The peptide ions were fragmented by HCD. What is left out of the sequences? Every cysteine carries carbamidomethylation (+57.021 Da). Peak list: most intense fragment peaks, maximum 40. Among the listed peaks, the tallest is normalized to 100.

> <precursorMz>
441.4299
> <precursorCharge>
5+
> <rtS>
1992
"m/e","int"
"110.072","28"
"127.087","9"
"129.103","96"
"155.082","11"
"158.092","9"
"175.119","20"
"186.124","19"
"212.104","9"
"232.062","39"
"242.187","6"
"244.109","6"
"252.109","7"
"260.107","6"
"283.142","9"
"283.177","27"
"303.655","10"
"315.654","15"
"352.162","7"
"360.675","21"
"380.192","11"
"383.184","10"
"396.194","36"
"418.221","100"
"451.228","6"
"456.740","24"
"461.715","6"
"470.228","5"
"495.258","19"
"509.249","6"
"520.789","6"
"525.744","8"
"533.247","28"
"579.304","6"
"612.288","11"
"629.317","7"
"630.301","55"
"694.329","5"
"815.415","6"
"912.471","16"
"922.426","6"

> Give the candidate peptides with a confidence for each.
1) PGGASVHNAMQLKPGKPN(deam)GWR - 0.99

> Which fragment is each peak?
* 418.22 = y3
* 630.30 = y5
* 396.19 = b9^2
* 110.07 = Imm-H
* 533.25 = y4
* 283.18 = internal KPG
* 456.74 = y8^2
* 360.68 = b8^2
* 175.12 = y1
* 186.12 = internal GK
* 495.26 = internal PGKPN(deam)
* 912.47 = y8
* 315.65 = y5^2
* 155.08 = b2
* 303.66 = b7^2
* 212.10 = b3
* 158.09 = y1-17
* 283.14 = b4
* 127.09 = a2
* 525.74 = b11^2
* 352.16 = b5-18
* 252.11 = internal HN
* 260.11 = internal MQ
* 922.43 = b10
* 451.23 = b6-18
* 244.11 = internal GW
* 520.79 = y9^2
* 242.19 = internal LK
* 815.42 = y7
* 461.72 = b10^2

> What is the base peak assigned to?
That's y3 at m/z 418.221, in other words the last 3 residues (GWR), charge 1+.

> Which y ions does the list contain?
y1, y3, y4, y5, y7, y8 and y9.

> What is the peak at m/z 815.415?
At m/z 815.415: y7, corresponding to the last 7 residues (GKPNGWR), charge 1+.